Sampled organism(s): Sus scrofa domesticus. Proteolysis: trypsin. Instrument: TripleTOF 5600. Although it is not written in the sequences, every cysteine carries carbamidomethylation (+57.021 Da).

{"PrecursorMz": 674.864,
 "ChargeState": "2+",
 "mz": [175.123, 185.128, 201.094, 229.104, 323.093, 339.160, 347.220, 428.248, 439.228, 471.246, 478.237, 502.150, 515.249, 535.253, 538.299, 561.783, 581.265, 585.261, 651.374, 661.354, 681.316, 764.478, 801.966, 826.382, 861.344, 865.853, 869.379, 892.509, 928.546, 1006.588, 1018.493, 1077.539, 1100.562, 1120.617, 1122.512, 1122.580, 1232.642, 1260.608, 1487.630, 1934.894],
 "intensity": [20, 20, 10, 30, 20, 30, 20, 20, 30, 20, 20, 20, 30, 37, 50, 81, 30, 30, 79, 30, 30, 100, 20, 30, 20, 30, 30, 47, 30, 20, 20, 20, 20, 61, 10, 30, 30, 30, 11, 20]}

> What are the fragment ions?
y3: 439.23
y4: 538.30
b5: 585.26
y5: 651.37
b6-NH3: 681.32
y6: 764.48
y7: 892.51
y9: 1120.62
y10-NH3: 1232.64

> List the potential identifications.
1. VENNQLIVTYR [high]

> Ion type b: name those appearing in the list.
b5.

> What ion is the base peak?
Ion: y6. m/z: 764.478. Corresponds to the last 6 residues (LIVTYR), charge 1+.

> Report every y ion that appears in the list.
y3, y4, y5, y6, y7 and y9.

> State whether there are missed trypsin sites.
None were missed.